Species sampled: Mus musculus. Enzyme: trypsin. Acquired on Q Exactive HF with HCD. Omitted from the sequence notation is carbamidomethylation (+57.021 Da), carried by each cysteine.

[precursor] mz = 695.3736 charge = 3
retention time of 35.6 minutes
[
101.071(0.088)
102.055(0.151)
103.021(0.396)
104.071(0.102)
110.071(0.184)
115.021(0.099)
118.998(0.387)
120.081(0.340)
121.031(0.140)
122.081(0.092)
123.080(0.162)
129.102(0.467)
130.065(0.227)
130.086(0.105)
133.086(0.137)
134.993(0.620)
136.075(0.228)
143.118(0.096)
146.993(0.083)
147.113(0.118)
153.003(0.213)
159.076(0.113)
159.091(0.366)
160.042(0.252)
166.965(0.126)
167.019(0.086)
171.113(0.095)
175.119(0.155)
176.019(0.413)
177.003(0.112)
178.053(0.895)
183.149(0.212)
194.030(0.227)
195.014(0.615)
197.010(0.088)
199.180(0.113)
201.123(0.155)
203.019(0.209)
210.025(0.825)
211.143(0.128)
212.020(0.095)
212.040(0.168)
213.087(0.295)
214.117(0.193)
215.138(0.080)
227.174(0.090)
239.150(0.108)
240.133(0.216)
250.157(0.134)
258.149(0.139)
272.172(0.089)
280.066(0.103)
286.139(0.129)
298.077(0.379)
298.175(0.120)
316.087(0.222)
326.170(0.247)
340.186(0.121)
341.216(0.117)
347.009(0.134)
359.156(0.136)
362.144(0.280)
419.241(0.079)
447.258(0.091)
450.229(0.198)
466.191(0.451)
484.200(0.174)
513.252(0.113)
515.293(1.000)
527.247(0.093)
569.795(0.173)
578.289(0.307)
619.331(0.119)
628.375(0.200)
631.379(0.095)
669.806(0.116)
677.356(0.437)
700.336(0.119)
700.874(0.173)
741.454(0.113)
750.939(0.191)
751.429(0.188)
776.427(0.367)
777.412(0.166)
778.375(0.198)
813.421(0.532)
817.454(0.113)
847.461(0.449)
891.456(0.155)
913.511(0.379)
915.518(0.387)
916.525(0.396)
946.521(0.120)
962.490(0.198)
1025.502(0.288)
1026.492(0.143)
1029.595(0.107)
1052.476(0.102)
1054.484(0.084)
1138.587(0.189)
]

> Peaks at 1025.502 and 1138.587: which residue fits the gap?
The spacing of 113.085 matches leucine or isoleucine (L/I), whose residue mass is 113.084.

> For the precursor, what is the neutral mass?
Mass (neutral) 2083.099 Da, computed as (m/z − 1.00728) × 3.

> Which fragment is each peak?
ion	m/z
immonium Q	101.07
y1-H2O	102.06
y4	450.23
b9²⁺	513.25
b10²⁺	569.80
y5	578.29
b11²⁺	619.33
y6	677.36
b6	700.34
y7	776.43
b7	813.42
y8	847.46
y9	946.52
b9	1025.50
b10	1138.59

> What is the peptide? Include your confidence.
{"DNRNSLLPDIVAVVQSSRT": "near certain"}

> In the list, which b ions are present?
b6, b7, b9, b10 and b11.

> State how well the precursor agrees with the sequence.
Since the calculated m/z is 695.3747, the error works out to -1.5 ppm.

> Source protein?
Cancer-related nucleoside-triphosphatase homolog (Ntpcr, Q9CQA9), residues 172 to 190.

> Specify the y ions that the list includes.
y4, y5, y6, y7, y8 and y9.